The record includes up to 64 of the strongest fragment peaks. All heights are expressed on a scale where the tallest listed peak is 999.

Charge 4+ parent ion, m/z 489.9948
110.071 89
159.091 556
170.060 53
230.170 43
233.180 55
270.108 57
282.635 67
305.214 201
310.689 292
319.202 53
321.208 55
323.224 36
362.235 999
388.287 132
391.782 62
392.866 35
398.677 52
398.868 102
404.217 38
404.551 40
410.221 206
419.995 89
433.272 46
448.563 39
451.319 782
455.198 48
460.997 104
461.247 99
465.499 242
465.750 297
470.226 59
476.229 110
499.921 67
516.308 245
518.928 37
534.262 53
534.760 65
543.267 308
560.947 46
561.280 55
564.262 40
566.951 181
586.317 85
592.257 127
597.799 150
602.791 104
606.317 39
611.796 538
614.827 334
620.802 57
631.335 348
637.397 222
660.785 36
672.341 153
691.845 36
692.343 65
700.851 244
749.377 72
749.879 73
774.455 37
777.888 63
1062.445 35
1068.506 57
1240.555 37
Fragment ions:
y1: 451.319
y2: 637.397
y2(2+): 319.202
y3: 774.455
b1: 362.235
b3: 516.308
b4: 631.335
b9(2+): 592.257
b10(2+): 660.785
y2-NH3(2+): 310.689
y7-H3PO4(2+): 586.317
y8-H3PO4(2+): 614.827
y9-H3PO4(2+): 672.341
y10-H3PO4(2+): 700.851
y11-H3PO4(2+): 749.377
b9-H3PO4(2+): 543.267
b10-H3PO4(2+): 611.796
p-H3PO4(4+): 465.499
int PGD: 270.108
Imm-H: 110.071
Imm-W: 159.091
tag ion: 305.214
p-H3PO4(4+)+i: 465.750
y11-H3PO4(2+)+i: 749.879
Plausible peptides:
* [TMTpro]-GPGDGGS[Phospho]RDHWK[TMTpro] (confidence 0.95)
Molecular formula: C69[13C]14H128N21[15N]4O27P
Precursor error: +0.0 ppm
Intensity explained: 70%
Bond coverage: 6 of 11
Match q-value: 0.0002
Order not shown by the fragments: P2-G3, G5-D9

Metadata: Phosphoproteomics runs (pSer/pThr/pTyr) of TMT-labelled multiplexed samples, acquired in several TMT batches, each fractionated before LC-MS. Experimental condition: fraction: 1. Proteins were digested with trypsin. Fragmentation technique: HCD.